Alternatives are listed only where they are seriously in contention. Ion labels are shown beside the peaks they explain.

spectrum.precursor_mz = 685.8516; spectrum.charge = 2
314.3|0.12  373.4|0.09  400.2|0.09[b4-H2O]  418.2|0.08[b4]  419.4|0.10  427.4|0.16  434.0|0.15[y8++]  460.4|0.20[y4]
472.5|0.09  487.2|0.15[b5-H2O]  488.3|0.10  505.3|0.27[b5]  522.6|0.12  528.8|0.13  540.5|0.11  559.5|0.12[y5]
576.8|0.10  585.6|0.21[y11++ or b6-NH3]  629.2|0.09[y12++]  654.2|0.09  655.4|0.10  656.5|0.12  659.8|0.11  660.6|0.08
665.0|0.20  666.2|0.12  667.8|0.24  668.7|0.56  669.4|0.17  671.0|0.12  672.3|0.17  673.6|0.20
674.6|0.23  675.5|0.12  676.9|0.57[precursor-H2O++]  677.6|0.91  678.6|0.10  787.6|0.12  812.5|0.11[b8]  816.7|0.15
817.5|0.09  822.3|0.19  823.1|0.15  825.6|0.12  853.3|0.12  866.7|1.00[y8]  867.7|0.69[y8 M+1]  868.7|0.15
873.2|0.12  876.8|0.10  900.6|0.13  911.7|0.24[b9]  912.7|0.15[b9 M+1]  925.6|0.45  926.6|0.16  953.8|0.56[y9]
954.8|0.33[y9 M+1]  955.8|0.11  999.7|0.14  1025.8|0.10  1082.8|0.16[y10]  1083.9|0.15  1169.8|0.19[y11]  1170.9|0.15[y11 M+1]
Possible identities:
#1 NSSESPPLVLDGR [99%]
PTMs: none
Calculated monoisotopic mass: 1369.6838 Da
Error: +3.6 ppm
Matched intensity: 43%
Residues whose order the peaks leave open: P6-L8, L10-R13

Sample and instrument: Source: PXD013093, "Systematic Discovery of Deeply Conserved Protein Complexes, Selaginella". The sample originates from Selaginella moellendorffii. Proteolysis was carried out with trypsin. Spectrometer: Orbitrap Fusion Lumos. Expect fragment mass errors of up to 0.5 m/z.